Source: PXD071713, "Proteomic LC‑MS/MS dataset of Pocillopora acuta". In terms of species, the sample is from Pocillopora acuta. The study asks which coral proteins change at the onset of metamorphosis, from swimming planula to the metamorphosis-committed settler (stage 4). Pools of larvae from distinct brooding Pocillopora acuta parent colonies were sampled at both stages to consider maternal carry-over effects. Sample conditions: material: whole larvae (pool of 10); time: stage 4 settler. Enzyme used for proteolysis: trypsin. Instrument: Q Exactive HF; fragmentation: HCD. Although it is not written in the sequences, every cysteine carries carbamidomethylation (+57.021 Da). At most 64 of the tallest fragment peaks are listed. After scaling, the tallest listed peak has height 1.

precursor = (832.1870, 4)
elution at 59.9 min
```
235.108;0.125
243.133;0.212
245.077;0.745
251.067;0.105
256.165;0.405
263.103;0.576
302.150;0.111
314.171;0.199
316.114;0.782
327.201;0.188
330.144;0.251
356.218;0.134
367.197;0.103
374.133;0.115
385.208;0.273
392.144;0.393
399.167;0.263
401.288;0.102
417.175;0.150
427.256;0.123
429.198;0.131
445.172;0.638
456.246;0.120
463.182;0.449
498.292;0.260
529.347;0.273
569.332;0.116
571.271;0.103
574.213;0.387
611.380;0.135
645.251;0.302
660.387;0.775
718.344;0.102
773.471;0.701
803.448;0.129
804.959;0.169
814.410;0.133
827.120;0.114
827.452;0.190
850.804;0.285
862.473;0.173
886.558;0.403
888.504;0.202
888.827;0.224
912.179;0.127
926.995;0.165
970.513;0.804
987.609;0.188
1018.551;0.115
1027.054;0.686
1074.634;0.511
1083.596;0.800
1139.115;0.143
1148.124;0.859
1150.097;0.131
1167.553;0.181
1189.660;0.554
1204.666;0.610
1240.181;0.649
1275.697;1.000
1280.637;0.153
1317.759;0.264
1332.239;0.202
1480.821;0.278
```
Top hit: EAFDEAIAALELLSEDKYKDSTLIMQLLR, probability 99%
Chemical formula: C148H241N35O49S
Matched intensity: 88%
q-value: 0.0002
Fragment assignments:
1275.697,y22^2
1148.124,y19^2
970.513,y16^2
1083.596,y18^2
316.114,internal DEA
660.387,y5
245.077,internal DE
773.471,y6
1027.054,y17^2
1240.181,y21^2
445.172,b4-H2O
1204.666,y20^2
263.103,internal FD
1189.660,y10
1074.634,y9
463.182,b4
256.165,internal AIA
886.558,y7
392.144,internal FDE
574.213,b5-H2O
645.251,b6-H2O
850.804,y22^3
1480.821,y12
385.208,internal EAIA
529.347,y4
1317.759,y11
330.144,b3-H2O
243.133,internal LE
888.504,y23^3
1332.239,y23^2
314.171,internal EAI
827.452,y21^3 M+1
987.609,y8
327.201,internal AIAA
862.473,y14^2
804.959,y13^2
926.995,y15^2
1139.115,y19-H2O^2
356.218,internal LEL
429.198,internal DEAI
803.448,y20^3
912.179,y24^3
235.108,internal FD-CO
427.256,internal ALEL
1018.551,y17-NH3^2
374.133,internal FDE-H2O
827.120,y21^3
401.288,y3